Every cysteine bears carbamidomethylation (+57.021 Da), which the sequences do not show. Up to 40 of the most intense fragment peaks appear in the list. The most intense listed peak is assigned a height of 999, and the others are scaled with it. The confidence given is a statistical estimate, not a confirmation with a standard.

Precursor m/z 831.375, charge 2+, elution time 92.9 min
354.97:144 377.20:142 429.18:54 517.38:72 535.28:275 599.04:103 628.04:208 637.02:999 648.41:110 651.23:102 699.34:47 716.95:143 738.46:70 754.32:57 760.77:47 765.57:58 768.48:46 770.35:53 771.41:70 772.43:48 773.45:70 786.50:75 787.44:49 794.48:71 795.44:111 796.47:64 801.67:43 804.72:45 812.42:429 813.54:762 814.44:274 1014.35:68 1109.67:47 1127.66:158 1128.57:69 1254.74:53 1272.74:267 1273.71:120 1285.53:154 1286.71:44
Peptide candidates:
1) [Formyl]-NSCPPTSELLGTSDR [0.80]
2) NS[Formyl]CPPTSELLGTSDR [0.05]
The site of the modification is ambiguous.
Protein: Glutathione peroxidase 3 (GPX3, P22352)
Residues: 154-168
Taxon: Homo sapiens
Measured neutral mass: 1660.735 Da
Fragment assignments for the leading candidate: 377.20 y3, 535.28 y5, 648.41 y6, 1272.74 y12, 637.02 y12^2+, 716.95 y13^2+, 1014.35 b9, 1127.66 b10, 1285.53 b12, 517.38 y5-18, 1254.74 y12-18, 628.04 y12-18^2+, 754.32 b7-18, 1109.67 b10-18, 1128.57 b10 iso1, 1273.71 y12 iso1, 1286.71 b12 iso1

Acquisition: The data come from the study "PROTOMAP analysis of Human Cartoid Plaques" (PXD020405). The sample derives from Homo sapiens. The sample: material: carotid atherosclerotic plaque tissue; clinical group: carotid atherosclerosis; method: SDS-PAGE in-gel tryptic digest, label-free LC-MS/MS; fraction: gel band 20. The protein sample was treated with trypsin for digestion. Fragmentation | CID. Fragment tolerance: 0.5 m/z.